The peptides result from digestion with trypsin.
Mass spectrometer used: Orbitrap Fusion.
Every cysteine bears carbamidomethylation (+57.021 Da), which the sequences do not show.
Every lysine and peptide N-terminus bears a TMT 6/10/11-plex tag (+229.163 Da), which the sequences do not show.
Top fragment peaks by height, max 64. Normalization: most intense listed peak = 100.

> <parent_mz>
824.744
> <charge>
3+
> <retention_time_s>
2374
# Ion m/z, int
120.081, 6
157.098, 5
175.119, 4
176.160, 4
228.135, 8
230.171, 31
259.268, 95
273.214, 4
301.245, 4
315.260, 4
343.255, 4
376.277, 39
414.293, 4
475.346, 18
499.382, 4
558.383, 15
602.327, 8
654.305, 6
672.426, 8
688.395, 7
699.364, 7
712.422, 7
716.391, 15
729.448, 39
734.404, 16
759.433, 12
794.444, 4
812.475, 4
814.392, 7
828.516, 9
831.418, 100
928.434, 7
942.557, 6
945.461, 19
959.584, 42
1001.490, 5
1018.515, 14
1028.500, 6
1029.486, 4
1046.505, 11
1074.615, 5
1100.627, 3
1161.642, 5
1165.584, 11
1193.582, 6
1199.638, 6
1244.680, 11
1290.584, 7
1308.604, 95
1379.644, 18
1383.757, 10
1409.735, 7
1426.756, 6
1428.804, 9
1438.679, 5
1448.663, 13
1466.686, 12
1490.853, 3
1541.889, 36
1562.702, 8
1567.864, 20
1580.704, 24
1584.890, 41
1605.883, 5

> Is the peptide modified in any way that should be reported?
Yes, deamidation on N5 and oxidation on M16.

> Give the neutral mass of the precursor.
The m/z less the proton mass (1.00728), all multiplied by 3, is 2471.210 Da.

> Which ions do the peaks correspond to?
immonium F: 120.081
int(VG): 157.098
whole tag: 230.171
y(1): 376.277
y(2): 475.346
y(3)-CH4SO: 558.383
y(4)-CH4SO: 672.426
a(4): 688.395
b(4)-NH3: 699.364
b(4): 716.391
y(5)-CH4SO: 729.448
b(5)-NH3: 814.392
y(6)-CH4SO: 828.516
b(5): 831.418
b(6)-NH3: 928.434
y(7)-CH4SO: 942.557
b(6): 945.461
a(7): 1018.515
b(7)-H2O: 1028.500
b(7)-NH3: 1029.486
b(7): 1046.505
y(9)-CH4SO: 1100.627
a(8): 1165.584
b(8): 1193.582
b(9)-H2O: 1290.584
b(9): 1308.604
b(10): 1379.644
a(11): 1438.679
b(11)-H2O: 1448.663
b(11): 1466.686
b(12)-H2O: 1562.702
b(12): 1580.704

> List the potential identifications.
RNSEN[+0.9840]NTFDASNVGNM[+15.9949]VK
Assignment confidence: 0.95

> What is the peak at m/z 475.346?
m/z: 475.346 | Ion: y(2) | Description: the last 2 residues (VK), charge 1+

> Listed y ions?
y1 and y2.

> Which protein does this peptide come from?
Uncharacterized protein YhcM (yhcM, P54597), residues 44 to 61.

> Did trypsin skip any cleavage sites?
1, namely after R1.